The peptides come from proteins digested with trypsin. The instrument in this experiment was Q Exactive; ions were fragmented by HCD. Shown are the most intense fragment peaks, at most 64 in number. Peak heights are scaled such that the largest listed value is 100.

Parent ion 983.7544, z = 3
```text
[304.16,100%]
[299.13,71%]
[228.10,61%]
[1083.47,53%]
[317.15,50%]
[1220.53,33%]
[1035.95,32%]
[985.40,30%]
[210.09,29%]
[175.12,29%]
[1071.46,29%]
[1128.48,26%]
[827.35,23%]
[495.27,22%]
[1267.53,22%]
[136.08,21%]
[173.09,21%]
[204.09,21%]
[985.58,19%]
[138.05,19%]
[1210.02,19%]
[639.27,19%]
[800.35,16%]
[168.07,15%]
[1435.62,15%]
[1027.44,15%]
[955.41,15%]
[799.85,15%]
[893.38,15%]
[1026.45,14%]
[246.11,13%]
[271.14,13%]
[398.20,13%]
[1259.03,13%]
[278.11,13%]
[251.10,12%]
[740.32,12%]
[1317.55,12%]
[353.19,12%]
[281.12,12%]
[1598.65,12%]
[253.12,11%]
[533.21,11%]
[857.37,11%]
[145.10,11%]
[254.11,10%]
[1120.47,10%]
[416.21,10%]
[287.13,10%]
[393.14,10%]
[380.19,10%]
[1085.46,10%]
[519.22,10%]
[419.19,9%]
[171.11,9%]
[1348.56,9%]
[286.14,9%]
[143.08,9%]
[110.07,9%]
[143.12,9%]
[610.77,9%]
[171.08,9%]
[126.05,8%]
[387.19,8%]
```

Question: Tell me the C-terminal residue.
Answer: Arginine (R).

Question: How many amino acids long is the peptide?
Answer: Number of residues: 28.

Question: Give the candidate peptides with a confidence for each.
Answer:
#1 GSTAVDYNATGQADYSQHGAQSTGYDER - firm, 99%

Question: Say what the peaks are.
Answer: 175.12: y1, 304.16: y2, 419.19: y3, 639.27: y5, 740.32: y6, 827.35: y7, 955.41: y8, 1026.45: y9, 1083.47: y10, 1220.53: y11, 610.77: y11^2+, 1435.62: y13, 799.85: y14^2+, 1035.95: y19^2+, 1071.46: y20^2+, 1128.48: y21^2+, 1210.02: y22^2+, 1267.53: y23^2+, 246.11: b3, 317.15: b4, 416.21: b5, 287.13: y2-NH3, 228.10: b3-H2O, 299.13: b4-H2O, 398.20: b5-H2O, 143.12: int. AV-CO, 145.10: int. TA-CO, 171.11: int. AV, 173.09: int. TA, 251.10: int. YS, 278.11: int. YN, 286.14: int. AVD, 387.19: int. TAVD, 393.14: int. DYN, 110.07: H immonium, 136.08: Y immonium, 800.35: y14^2+ iso1

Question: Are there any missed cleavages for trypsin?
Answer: Zero missed sites.

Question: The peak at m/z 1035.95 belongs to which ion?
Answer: At m/z 1035.95: y19^2+, corresponding to the last 19 residues (TGQADYSQHGAQSTGYDER), charge 2+.